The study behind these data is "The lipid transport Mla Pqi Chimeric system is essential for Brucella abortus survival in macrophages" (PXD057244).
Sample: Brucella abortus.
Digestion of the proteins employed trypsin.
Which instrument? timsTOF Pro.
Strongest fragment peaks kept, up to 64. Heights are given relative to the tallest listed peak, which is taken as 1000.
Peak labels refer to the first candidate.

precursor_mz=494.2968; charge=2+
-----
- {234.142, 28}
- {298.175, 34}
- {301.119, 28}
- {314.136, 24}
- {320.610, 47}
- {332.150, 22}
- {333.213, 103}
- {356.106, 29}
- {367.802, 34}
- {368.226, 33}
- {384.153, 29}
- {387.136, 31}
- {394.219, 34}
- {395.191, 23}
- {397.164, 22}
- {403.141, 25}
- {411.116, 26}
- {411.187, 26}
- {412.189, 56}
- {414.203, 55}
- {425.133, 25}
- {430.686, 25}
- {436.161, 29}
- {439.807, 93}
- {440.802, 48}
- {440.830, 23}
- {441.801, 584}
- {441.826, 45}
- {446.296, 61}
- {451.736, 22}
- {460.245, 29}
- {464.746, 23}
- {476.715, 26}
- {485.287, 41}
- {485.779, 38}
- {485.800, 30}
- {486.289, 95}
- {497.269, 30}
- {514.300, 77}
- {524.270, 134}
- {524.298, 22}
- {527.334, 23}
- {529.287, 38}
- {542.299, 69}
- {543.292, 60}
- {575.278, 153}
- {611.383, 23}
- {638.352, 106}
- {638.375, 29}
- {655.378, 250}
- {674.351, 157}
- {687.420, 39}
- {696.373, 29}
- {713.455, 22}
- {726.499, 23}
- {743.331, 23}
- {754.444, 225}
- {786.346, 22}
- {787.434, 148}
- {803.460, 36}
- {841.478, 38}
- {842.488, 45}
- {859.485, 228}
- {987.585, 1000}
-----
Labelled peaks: y2 (234.142), y3 (333.213), y4 (446.296), y8 (859.485), b5 (542.299), b6 (655.378), b7 (754.444), b8 (841.478), b4-NH3 (412.189), b6-NH3 (638.352), a5 (514.300), p-H2O++ (485.287), p-NH3++ (485.779), p (987.585)
Sequences that fit:
  KGDQIIVSK	confident
Mods: none | Theoretical neutral mass: 986.5760 Da | Intensity explained: 46% | Bonds covered: 5 of 8 | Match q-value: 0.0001 | Protein: ferredoxin--NADP(+) reductase (fpr, Q57F28) | Residues: 86-94 | Protein's organism: Brucella abortus | Order not shown by the fragments: G2-I5